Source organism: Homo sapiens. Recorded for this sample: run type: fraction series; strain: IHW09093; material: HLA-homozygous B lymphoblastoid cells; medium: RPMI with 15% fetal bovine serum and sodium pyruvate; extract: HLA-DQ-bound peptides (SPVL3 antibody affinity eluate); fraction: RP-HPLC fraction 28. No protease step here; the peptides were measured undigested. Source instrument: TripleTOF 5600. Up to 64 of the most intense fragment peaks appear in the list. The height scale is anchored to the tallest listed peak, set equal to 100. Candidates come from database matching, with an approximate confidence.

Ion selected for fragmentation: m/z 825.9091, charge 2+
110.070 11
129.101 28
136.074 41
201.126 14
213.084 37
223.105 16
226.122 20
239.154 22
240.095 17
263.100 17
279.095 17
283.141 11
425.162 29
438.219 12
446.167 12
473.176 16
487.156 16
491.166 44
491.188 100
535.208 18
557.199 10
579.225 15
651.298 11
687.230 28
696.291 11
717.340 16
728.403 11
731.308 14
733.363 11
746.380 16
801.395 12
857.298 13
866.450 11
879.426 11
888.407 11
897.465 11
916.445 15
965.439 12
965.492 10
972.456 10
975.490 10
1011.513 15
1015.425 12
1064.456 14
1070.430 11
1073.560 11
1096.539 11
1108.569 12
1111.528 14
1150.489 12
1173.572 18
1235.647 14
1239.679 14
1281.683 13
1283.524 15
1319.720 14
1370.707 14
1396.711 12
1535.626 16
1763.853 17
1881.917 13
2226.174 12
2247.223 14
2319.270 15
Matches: {"IEQDFITSLLPDME": "90%"}
Mods: none
Explained intensity: 18%
Backbone bonds with an ion: 4 of 13
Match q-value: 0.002
Protein's organism: Homo sapiens
Residues the ladder does not order: I1-I6, T7-S8, P11-D12, M13-E14
Fragment annotation: y2 at 279.095; y4-H2O at 473.176; y4 at 491.188; y6 at 717.340; b6 at 746.380; b8-H2O at 916.445; b11-H2O at 1239.679